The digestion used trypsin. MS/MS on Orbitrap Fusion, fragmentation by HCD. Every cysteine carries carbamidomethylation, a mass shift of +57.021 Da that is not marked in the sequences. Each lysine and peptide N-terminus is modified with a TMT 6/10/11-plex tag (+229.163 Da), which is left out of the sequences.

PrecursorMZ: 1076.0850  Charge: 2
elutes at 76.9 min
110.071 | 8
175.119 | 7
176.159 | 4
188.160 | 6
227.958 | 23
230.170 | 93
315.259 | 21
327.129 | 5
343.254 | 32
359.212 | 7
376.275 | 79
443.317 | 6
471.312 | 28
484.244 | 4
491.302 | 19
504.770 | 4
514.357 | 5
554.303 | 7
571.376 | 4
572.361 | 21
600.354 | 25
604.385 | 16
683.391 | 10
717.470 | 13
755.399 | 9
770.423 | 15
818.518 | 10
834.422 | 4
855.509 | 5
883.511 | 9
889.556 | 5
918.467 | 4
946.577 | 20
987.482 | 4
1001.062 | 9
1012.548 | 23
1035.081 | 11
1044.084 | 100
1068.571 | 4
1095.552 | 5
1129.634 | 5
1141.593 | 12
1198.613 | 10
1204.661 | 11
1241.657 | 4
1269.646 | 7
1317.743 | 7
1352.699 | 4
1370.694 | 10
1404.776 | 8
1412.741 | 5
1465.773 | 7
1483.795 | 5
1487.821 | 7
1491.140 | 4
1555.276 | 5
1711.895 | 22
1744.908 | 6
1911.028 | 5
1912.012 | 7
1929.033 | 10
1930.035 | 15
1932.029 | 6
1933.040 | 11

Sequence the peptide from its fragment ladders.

The precursor appears at m/z 1076.0850 with charge 2+; its neutral mass is 2150.155 Da.

y series | from C-terminus | start H2O + H+ (19.018):
y1 376.275: +357.257 = K(+229.16)
y2 491.302: +115.027 = D
y3 604.385: +113.083 = L/I
y4 717.470: +113.085 = L/I
y5 818.518: +101.048 = T
y6 889.556: +71.038 = A
y7 946.577: +57.021 = G
y9 1204.661: +258.084 = maybe E + E
y10 1317.743: +113.082 = L/I
y11 1404.776: +87.033 = S
What is left from the last y ion to MH+: 746.39 = an unassigned stretch

b ions read from the N-terminal end; the starting point is a proton (1.007):
b1 343.254: +342.247 = L/I with the terminal +229.16
b2 471.312: +128.058 = Q
b3 600.354: +129.042 = E
b5 834.422: +234.068 = maybe M(+15.99) + S; order not shown

Joining the ladders at b 600.354 and y 1404.776: 147.04 = M(+15.99)

From these steps alone: LQEM(ox)SL[258.084]GATLLDK. Read L as L or I.

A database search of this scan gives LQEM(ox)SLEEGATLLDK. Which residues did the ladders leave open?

258.084: EE, 258.085 by calculation
Calculated mass 2150.155 Da; observed 2150.155 Da.

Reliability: very high
What each peak is:
1044.084: prec-CH4SO++
230.170: intact tag
376.275: y(1)+
343.254: b(1)+
471.312: b(2)+
600.354: b(3)+
1012.548: b(7)-CH4SO+
1711.895: b(14)-CH4SO+
572.361: a(3)+
315.259: a(1)+
946.577: y(7)+
491.302: y(2)+
604.385: y(3)+
770.423: b(5)-CH4SO+
717.470: y(4)+
1141.593: b(8)-CH4SO+
1204.661: y(9)+
1370.694: b(11)-CH4SO+
683.391: b(4)-CH4SO+
818.518: y(5)+
1198.613: b(9)-CH4SO+
883.511: b(6)-CH4SO+
1404.776: y(11)+
1317.743: y(10)+
1269.646: b(10)-CH4SO+
1487.821: y(12)-CH4SO+
1744.908: y(14)-CH4SO+
443.317: a(2)+
889.556: y(6)+
834.422: b(5)+